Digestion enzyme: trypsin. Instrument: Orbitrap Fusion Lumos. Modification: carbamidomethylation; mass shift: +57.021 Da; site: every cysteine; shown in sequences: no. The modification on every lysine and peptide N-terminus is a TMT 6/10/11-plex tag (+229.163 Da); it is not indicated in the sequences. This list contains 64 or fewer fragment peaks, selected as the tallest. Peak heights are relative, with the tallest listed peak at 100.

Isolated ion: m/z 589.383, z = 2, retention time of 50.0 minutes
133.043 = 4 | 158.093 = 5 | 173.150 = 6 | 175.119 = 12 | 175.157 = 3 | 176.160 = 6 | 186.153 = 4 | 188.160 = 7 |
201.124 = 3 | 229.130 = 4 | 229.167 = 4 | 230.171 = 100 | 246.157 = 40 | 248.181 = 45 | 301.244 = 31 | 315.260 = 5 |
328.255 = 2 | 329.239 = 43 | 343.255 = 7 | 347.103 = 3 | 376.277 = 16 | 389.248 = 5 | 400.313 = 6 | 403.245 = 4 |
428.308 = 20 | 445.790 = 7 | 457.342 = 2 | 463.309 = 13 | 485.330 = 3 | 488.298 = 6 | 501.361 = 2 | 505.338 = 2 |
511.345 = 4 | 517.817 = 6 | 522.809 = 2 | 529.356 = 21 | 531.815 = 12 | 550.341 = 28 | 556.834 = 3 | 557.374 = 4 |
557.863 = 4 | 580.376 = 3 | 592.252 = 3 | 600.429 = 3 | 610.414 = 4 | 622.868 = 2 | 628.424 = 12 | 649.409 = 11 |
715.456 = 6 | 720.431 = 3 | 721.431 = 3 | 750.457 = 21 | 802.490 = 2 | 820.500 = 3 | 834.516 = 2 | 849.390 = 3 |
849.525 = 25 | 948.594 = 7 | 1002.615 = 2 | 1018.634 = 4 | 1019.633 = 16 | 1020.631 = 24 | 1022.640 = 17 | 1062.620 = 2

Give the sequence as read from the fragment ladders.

The neutral mass of the precursor (m/z 589.383, 2+) is 1176.751 Da.

y-ion series, C-terminus onward, starting at 19.018 (water plus a proton):
y1 376.277: +357.259 = K(+229.16)
y2 463.309: +87.032 = S
y3 550.341: +87.032 = S
y4 649.409: +99.068 = V
y5 750.457: +101.048 = T
y6 849.525: +99.068 = V
Taking the last y ion from MH+ leaves 328.23 = V with the terminal +229.16

b ions, from the N-terminus, starting at a proton (1.007):
b1 329.239: +328.232 = V with the terminal +229.16
b2 428.308: +99.069 = V
b3 529.356: +101.048 = T
b4 628.424: +99.068 = V
b5 715.456: +87.032 = S
b6 802.490: +87.034 = S
Whole peptide (MH+, less water) minus the last b ion: 357.26 = K(+229.16)

Answer: the peptide is VVTVSSK, with calculated mass 1176.748 Da.

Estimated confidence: confident
Peak labels:
intact tag: 230.171
b1: 329.239
a1: 301.244
y3: 550.341
y6: 849.525
b3: 529.356
y5: 750.457
b2: 428.308
y1: 376.277
y2: 463.309
b4: 628.424
y4: 649.409
b5: 715.456
a2: 400.313
b4-H2O: 610.414
b3-H2O: 511.345
a4: 600.429
prec-H2O++: 580.376
b6: 802.490
a3: 501.361